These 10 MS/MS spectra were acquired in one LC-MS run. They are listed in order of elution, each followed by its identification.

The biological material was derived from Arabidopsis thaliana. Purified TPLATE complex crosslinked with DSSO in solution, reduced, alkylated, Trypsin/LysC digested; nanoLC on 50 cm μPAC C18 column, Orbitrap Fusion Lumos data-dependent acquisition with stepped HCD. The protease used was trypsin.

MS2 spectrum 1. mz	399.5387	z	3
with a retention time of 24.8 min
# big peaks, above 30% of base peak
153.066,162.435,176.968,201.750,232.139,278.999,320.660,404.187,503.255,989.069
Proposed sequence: EGSLAVHVGDGR (90%)
Molecular formula: C49H81N17O18 | Matched intensity: 49% | Backbone bonds with an ion: 4 of 11 | Order taken from the database: E1-V6, G9-D10, G11-R12
Peak assignments:
- y6++, 320.66
- y2, 232.14
- y5, 503.26
- y4, 404.19

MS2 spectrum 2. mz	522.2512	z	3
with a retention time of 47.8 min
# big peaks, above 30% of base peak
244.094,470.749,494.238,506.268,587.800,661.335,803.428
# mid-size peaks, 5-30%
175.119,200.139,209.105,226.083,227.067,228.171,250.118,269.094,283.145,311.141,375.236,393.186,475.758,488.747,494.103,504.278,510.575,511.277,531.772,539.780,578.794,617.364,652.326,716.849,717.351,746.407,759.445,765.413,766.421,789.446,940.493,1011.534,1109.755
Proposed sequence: DQFYAHGEIESIR (99%)
Molecular formula: C69H101N19O23 | Matched intensity: 73% | Backbone bonds with an ion: 10 of 12 | Order taken from the database: D1-Q2, S11-I12
Peak assignments:
- y11++, 661.34
- y7, 803.43
- y8++, 470.75
- y10++, 587.80
- b2, 244.09
- y9++, 506.27
- y4, 504.28
- y12-NH3++ 13C, 717.35
- y12-NH3++, 716.85
- y8, 940.49
- AH internal, 209.11
- b2-NH3, 227.07
- y1, 175.12
- y9, 1011.53
- y3, 375.24
- y5, 617.36
- FY internal, 311.14
- FY-CO internal, 283.15
- y11-H2O++, 652.33
- b2-H2O, 226.08
- y6, 746.41
- y10-H2O++, 578.79

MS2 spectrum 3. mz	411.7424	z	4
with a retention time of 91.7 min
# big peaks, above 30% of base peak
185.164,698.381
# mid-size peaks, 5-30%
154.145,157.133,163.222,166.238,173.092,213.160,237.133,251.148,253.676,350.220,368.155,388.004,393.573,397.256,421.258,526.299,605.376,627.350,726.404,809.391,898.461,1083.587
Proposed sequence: LVLVHAIAEATEHLK (90%)
Molecular formula: C75H126N20O21 | Matched intensity: 67% | Backbone bonds with an ion: 6 of 14 | Order taken from the database: L1-V2, L3-I7, A8-E9, H13-K15
Peak assignments:
- a2, 185.16
- y6, 698.38
- y5, 627.35
- y4, 526.30
- TEH internal, 368.16
- y3, 397.26
- b2, 213.16
- LVHA internal, 421.26
- LVH internal, 350.22
- VH internal, 237.13
- y8, 898.46
- HL internal, 251.15
- AT internal, 173.09

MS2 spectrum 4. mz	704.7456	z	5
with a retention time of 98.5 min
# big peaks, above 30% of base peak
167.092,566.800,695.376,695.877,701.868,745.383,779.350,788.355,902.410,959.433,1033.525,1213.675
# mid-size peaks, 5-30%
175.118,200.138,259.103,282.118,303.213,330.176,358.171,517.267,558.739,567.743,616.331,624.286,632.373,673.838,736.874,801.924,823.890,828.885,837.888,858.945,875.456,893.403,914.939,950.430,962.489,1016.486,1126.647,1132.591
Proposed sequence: EAAGISHEDSHIVNDVENISGNVVASNETLDKR (99%)
Molecular formula: C145H235N45O57 | Matched intensity: 73% | Backbone bonds with an ion: 16 of 32 | Order taken from the database: E1-H11, V13-D15, G21-N22, N27-E28, T29-D31
Peak assignments:
- y14++, 745.38
- b15++, 788.36
- b15-H2O++, 779.35
- b18++, 959.43
- y9, 1033.53
- y13++, 701.87
- b17++, 902.41
- y10++, 566.80
- y10, 1132.59
- y2, 303.21
- y8, 962.49
- b16++, 837.89
- y16++, 858.95
- y9++, 517.27
- b16-H2O++, 828.89
- b18-H2O++, 950.43
- b11++, 567.74
- SGN internal, 259.10
- y15++, 801.92
- b17-H2O++, 893.40
- SGNV internal, 358.17
- b12++, 624.29
- y1, 175.12
- b11-H2O++, 558.74
- y11++, 616.33
- y7, 875.46
- y14-NH3++, 736.87
- y5, 632.37

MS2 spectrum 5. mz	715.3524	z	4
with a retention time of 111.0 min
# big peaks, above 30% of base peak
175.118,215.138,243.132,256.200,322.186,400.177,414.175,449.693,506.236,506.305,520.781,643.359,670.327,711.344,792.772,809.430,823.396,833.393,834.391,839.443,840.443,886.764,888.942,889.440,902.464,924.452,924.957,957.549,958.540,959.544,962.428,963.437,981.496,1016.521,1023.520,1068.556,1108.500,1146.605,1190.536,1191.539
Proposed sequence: AESDRMHALAC(cam)IC(cam)RTALC(cam)VHLFAR (90%)
Molecular formula: C119H196N40O34S4 | Matched intensity: 42% | Backbone bonds with an ion: 9 of 23 | Order taken from the database: A1-E2, S3-H7, C11-L17, C18-V19, L21-A23
Peak assignments:
- y15++ 13C, 924.96
- b8++, 449.69
- y14++ 13C, 889.44
- y15++, 924.45
- b7++, 414.18
- y4, 506.31
- y5, 643.36
- y5++, 322.19
- y1, 175.12
- y14++, 888.94
- b19++, 1108.50
- y22+++, 886.76
- b9++, 506.24
- y7, 902.46
- y17++, 1016.52

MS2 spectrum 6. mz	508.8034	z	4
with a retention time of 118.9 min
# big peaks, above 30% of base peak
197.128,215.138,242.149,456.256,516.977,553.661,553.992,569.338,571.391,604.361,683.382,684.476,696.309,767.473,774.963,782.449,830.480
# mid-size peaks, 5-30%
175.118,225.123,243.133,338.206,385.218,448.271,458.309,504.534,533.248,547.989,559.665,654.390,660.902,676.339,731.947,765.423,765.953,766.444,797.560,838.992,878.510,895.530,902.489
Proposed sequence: ELLQSSLRPILVNLAHTK (99%)
Molecular formula: C91H158N26O26 | Matched intensity: 51% | Backbone bonds with an ion: 9 of 17 | Order taken from the database: E1-L2, S5-I10, H16-K18
Peak assignments:
- y14++, 774.96
- y6, 683.38
- a2, 215.14
- y14+++, 516.98
- y4, 456.26
- y15-NH3++, 830.48
- y5, 569.34
- y7, 782.45
- LQ internal, 242.15
- y8-NH3, 878.51
- y7-NH3, 765.42
- y15+++, 559.67
- y14-NH3++, 766.44
- y8, 895.53
- b2-H2O, 225.12
- y15++, 838.99
- y8++, 448.27
- b2, 243.13
- y3, 385.22
- b3-H2O, 338.21
- y14-H2O++, 765.95

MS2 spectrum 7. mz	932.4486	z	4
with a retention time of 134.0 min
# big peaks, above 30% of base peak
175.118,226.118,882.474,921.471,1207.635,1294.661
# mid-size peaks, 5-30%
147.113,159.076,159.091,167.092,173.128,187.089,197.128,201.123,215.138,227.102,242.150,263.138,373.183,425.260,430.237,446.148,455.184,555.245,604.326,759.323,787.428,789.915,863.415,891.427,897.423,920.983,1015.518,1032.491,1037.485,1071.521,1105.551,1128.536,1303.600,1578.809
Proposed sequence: ELSNEDAPENNPQFTTVYVGNLSPEVTQLDLHR (90%)
Molecular formula: C161H248N44O58 | Matched intensity: 62% | Backbone bonds with an ion: 8 of 32 | Order taken from the database: E1-A7, P8-V17, Y18-V19, G20-L22, P24-V26, T27-D30, L31-H32
Peak assignments:
- y10, 1207.64
- y11, 1294.66
- y1, 175.12
- PQ internal, 226.12
- y7, 882.47
- y3, 425.26
- y14, 1578.81
- b7, 759.32
- y10++, 604.33
- PE internal, 227.10
- y16++, 920.98
- a2, 215.14
- PQF internal, 373.18
- LS-CO internal, 173.13
- VY internal, 263.14
- y14++, 789.92
- PENN internal, 455.18
- LS internal, 201.12
- QL internal, 242.15
- SNED internal, 446.15
- b5-H2O, 555.25

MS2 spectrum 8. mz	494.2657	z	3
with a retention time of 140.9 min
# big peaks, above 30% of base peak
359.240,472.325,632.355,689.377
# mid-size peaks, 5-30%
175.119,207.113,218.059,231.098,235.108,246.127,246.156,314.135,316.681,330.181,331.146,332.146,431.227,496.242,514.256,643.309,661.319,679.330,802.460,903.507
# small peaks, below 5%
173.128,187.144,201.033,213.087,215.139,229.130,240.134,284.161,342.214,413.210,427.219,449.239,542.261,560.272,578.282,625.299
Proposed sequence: FSITETLGC(cam)ILAR (99%)
Molecular formula: C65H109N17O20S | Matched intensity: 88% | Backbone bonds with an ion: 10 of 12 | Order taken from the database: F1-S2, I3-T4
Peak assignments:
- y6, 689.38
- y3, 359.24
- y4, 472.33
- y5, 632.36
- y2, 246.16
- b6-H2O, 661.32
- y1, 175.12
- GC(cam) internal, 218.06
- y7, 802.46
- TET-H2O internal, 314.14
- b4-H2O, 431.23
- b6, 679.33
- a2, 207.11
- b2, 235.11
- y5++, 316.68
- TET internal, 332.15
- b3-H2O, 330.18
- TE internal, 231.10
- y8, 903.51
- LGC(cam) internal, 331.15
- b4, 449.24
- b5-H2O, 560.27
- IT internal, 215.14
- IT-CO internal, 187.14
- y2-NH3, 229.13
- y3-NH3, 342.21
- TE-H2O internal, 213.09
- b5, 578.28

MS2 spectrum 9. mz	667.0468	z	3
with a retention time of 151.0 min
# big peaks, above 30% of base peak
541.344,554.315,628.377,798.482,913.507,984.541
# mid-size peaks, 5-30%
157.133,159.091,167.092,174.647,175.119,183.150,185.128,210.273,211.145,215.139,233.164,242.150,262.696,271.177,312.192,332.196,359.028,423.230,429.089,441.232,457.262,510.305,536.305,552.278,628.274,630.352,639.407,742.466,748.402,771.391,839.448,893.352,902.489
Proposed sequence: ALFISELGALADGISPGVIR (90%)
Molecular formula: C91H151N23O27 | Matched intensity: 56% | Backbone bonds with an ion: 9 of 19 | Taxon: Arabidopsis thaliana | Order taken from the database: A1-L2, I4-A9, G13-I14, P16-I19
Peak assignments:
- y6, 628.38
- y9, 913.51
- y5, 541.34
- y8, 798.48
- y10, 984.54
- y1, 175.12
- b3, 332.20
- b2, 185.13
- y5++, 271.18
- a2, 157.13
- b9, 902.49
- LGA internal, 242.15
- y9++, 457.26

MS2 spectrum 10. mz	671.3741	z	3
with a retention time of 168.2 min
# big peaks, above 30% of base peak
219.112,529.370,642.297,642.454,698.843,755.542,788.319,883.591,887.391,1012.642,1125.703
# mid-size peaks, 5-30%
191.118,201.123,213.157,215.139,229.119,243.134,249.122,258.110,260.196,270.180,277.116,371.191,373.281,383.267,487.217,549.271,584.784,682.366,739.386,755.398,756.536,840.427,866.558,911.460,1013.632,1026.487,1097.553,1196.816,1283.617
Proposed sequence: FAEYYNVLEQILGVLIK (99%)
Molecular formula: C97H150N20O26 | Matched intensity: 56% | Backbone bonds with an ion: 10 of 16 | Order taken from the database: F1-A2, E3-N6, G13-V14, I16-K17
Peak assignments:
- y6, 642.45
- y5, 529.37
- b6, 788.32
- y9, 1012.64
- b7, 887.39
- b2, 219.11
- y7, 755.54
- y8, 883.59
- ILGV internal, 383.27
- LGV internal, 270.18
- LEQ internal, 371.19
- EQ internal, 258.11
- y3, 373.28
- a2, 191.12
- y8-NH3, 866.56
- LE-CO internal, 215.14
- y2, 260.20
- LE internal, 243.13
Apparently also in the isolation window: EFLDLIDAADATGHADIAR (3+), giving b2 277.12, y6 682.37, y7 739.39, y8 840.43, y10 1026.49